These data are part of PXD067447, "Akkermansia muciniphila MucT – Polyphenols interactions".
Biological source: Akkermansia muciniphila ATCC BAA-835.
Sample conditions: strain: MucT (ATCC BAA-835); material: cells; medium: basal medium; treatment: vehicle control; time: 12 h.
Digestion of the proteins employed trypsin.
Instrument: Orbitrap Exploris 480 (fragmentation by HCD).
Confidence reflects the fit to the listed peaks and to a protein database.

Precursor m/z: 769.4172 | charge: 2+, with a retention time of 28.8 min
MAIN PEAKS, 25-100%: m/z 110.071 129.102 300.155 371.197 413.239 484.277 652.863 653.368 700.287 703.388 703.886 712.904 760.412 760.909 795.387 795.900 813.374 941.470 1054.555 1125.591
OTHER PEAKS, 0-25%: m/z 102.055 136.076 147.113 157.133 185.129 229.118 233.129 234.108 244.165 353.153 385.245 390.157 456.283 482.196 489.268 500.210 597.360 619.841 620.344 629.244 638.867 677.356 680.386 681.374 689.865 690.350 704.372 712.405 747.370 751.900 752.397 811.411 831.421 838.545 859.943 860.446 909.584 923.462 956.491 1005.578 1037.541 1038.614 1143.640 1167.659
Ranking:
* IADLALKLAEEHTN (prob. 99%)
PTMs: none | Chemical formula: C67H112N18O23 | Error: +3.3 ppm | Backbone bonds with an ion: 12 of 13 | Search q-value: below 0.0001 | Taxon: Akkermansia muciniphila
Peak annotations: {"234.11": "y2", "500.21": "y4", "700.29": "y6", "813.37": "y7", "941.47": "y8", "1054.56": "y9", "1125.59": "y10", "619.84": "y11^2+", "677.36": "y12^2+", "185.13": "b2", "300.16": "b3", "413.24": "b4", "484.28": "b5", "597.36": "b6", "838.55": "b8", "909.58": "b9", "1038.61": "b10", "1167.66": "b11", "652.86": "b12^2+", "703.39": "b13^2+", "353.15": "y3-H2O", "482.20": "y4-H2O", "923.46": "y8-H2O", "157.13": "a2", "385.25": "a4", "456.28": "a5", "760.41": "precursor-H2O^2+", "760.91": "precursor-NH3^2+", "229.12": "int DL", "102.06": "immonium E", "110.07": "immonium H", "620.34": "y11^2+ iso1", "653.37": "b12^2+ iso1", "703.89": "b13^2+ iso1"}